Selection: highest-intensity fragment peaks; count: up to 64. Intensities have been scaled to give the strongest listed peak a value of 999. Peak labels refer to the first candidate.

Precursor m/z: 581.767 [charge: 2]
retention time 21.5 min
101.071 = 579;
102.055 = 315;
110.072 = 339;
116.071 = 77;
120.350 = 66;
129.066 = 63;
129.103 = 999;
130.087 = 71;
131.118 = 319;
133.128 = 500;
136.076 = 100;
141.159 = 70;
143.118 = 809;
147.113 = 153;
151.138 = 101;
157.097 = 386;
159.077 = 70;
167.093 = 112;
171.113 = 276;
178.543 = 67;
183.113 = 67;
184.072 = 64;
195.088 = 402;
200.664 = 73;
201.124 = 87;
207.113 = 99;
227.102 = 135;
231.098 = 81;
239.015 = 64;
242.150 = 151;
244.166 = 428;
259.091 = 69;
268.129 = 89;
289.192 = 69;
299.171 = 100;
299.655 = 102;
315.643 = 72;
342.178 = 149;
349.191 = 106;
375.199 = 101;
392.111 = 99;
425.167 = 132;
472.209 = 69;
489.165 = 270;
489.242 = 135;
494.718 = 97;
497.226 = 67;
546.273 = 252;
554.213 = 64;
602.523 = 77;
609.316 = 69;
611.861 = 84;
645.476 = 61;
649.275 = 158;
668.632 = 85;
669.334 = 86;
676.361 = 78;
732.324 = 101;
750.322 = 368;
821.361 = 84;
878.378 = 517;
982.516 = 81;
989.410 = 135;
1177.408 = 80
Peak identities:
101.071 → Imm-Q
129.103 → a1+
130.087 → y1-NH3+
147.113 → y1+
157.097 → b1+
268.129 → b2-NH3+
342.178 → b3+
375.199 → y3+
489.242 → y4+
494.718 → y9-H2O++
649.275 → y5+
750.322 → y6+
821.361 → y7+
878.378 → y8+
989.410 → y9-NH3+
Interpretation: (carb)-LQGATC(cam)NNNK (prob. 99%)
Mods: carbamylation on the N-terminus and carbamidomethylation on C6 | Formula: C44H75N17O18S | Calculated monoisotopic mass: 1161.5197 Da | Explained intensity: 36% | Backbone bonds with an ion: 8 of 9 | From protein: Cytoplasmic dynein 1 heavy chain 1 (DYNC1H1, Q14204) | Location: 4565-4574 | Taxon: Homo sapiens | Observed mass: 1161.519 Da

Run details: Material from Homo sapiens was analysed. Sample conditions: material: T lymphocyte nuclei; extract: TiO2 phosphopeptide enrichment; silac mix: resting vs IL-2 stimulated 5 min. Enzyme: trypsin. Precursor fragmentation: HCD.